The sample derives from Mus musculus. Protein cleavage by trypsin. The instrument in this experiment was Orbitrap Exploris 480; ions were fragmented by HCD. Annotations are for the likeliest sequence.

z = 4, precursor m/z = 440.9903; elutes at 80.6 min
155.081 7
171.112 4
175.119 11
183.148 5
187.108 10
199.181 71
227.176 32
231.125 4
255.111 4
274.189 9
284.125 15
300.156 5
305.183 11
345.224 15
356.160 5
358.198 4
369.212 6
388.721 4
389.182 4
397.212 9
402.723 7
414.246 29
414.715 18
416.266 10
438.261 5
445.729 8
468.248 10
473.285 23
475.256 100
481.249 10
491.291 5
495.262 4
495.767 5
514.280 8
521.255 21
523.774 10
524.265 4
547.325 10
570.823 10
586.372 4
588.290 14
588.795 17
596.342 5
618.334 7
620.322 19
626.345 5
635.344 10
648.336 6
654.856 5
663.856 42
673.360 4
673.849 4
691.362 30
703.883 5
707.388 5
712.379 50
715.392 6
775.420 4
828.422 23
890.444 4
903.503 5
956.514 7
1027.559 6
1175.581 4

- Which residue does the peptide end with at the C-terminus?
  Arginine, written R.

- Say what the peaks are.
  473.29 → y5
588.80 → b11^2 M+1
345.22 → y3
588.29 → b11^2
175.12 → y1
523.77 → b10^2
187.11 → a2
416.27 → y4
274.19 → y2
445.73 → b8^2
495.77 → b9^2 M+1
389.18 → b7^2
495.26 → b9^2
673.36 → b13^2
890.44 → b8
1175.58 → b11
586.37 → y6

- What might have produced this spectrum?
  DVGPHRDLVGELGAAVR
Chance of being right: 99%
Apparently also in the isolation window: LLLPGELAKHAVSEGTK (4+, m/z 441.51): b2 227.18, y3 305.18, y5 521.26, y6 620.32, y7 691.36, y8 828.42, y9 956.51, y10 1027.56